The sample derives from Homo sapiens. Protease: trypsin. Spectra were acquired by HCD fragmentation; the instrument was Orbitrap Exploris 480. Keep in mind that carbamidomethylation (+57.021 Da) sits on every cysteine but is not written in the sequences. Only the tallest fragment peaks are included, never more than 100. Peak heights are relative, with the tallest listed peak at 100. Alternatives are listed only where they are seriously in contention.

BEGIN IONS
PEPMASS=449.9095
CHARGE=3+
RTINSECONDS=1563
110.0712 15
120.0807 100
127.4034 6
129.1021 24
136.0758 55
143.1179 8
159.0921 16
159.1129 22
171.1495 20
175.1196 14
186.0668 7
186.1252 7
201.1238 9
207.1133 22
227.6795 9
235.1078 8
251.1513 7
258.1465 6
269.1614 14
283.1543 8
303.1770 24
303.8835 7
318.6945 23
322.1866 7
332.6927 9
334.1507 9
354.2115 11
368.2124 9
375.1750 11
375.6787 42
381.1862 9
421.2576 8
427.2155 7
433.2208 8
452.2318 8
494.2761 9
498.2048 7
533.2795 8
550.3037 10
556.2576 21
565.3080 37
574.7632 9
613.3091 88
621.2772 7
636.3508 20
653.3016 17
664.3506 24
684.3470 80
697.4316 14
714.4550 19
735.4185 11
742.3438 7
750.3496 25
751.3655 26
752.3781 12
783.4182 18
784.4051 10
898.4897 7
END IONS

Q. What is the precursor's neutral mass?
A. 1346.707 Da, the result of (m/z minus 1.00728) times 3.

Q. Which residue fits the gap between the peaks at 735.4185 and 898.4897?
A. The observed gap, 163.0712, agrees with the residue mass of tyrosine (Y), 163.0633.

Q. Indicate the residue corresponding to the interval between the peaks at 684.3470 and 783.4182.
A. The spacing of 99.0712 matches valine (V), whose residue mass is 99.0684.

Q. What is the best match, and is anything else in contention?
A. DKHLAVAYFQR (0.99)

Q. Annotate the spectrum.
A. {"110.0712": "imm H", "120.0807": "imm F", "136.0758": "imm Y", "175.1196": "y1", "207.1133": "AY-CO internal", "235.1078": "AY internal", "251.1513": "HL internal", "283.1543": "b5 2+", "303.1770": "y2", "322.1866": "HLA internal", "332.6927": "b6 2+", "368.2124": "b7 2+", "381.1862": "b3", "421.2576": "HLAV internal", "433.2208": "y3-NH3", "494.2761": "b4", "565.3080": "b5", "613.3091": "y4", "684.3470": "y5", "735.4185": "b7", "783.4182": "y6", "898.4897": "b8"}

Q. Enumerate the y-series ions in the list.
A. y1, y2, y4, y5 and y6.